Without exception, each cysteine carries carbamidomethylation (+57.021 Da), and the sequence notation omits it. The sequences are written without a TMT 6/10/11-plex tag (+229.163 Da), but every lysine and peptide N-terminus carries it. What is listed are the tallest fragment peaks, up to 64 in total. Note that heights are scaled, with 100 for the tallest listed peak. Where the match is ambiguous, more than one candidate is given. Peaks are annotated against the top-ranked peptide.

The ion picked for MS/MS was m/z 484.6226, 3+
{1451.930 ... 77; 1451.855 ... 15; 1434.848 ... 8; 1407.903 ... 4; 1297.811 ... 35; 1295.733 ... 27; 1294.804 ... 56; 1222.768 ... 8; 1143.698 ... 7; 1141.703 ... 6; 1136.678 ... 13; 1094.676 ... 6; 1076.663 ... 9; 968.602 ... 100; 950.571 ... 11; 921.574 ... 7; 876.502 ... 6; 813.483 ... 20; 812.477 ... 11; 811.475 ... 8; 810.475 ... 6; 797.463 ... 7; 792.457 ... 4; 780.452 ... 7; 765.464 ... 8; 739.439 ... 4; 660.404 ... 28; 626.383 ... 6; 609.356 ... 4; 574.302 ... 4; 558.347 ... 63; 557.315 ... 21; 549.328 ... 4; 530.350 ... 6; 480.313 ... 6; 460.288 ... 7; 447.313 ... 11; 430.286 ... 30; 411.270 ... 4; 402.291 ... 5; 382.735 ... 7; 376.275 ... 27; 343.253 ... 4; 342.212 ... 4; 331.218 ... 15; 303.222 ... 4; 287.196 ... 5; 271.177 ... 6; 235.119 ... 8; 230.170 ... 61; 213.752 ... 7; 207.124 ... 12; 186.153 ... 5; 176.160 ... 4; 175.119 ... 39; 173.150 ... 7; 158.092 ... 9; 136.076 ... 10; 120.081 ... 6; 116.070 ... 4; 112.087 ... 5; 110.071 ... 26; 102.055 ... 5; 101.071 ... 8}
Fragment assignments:
ion	m/z
y1	175.119
y4	460.288
y6	660.404
y7	797.463
b1	331.218
b2	430.286
b3	558.347
b5	792.457
y1-NH3	158.092
y2-NH3	271.177
y3-NH3	342.212
y8-H2O	876.502
a1	303.222
a2	402.291
a3	530.350
precursor	1451.855
Q immonium	101.071
H immonium	110.071
R-NH3 immonium	112.087
intact tag	230.170
Peptide call: TVQPHTVTALR
Match confidence: 99%
PTMs: only the fixed ones
Molecular formula: C61[13C]4H111N18[15N]O18
Mass error: +0.0 ppm
Intensity explained: 36%
Cleavages seen: 7 of 10
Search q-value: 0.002
Source protein: Consortin (CNST, Q6PJW8)
Position in protein: 240-250
Measured neutral mass: 1450.846 Da
Residues whose order the peaks leave open: T6-V7, T8-L10

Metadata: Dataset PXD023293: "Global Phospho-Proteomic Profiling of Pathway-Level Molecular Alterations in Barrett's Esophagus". The sample originates from Homo sapiens. The sample: material: esophageal biopsy; multiplexed: Barrett's esophagus, paired adjacent normal and non-Barrett's control biopsies. The digesting enzyme was trypsin. Instrument used: Q Exactive HF-X. Peaks come from MaxQuant's processed lists, in which most multiply charged fragments are given as 1+.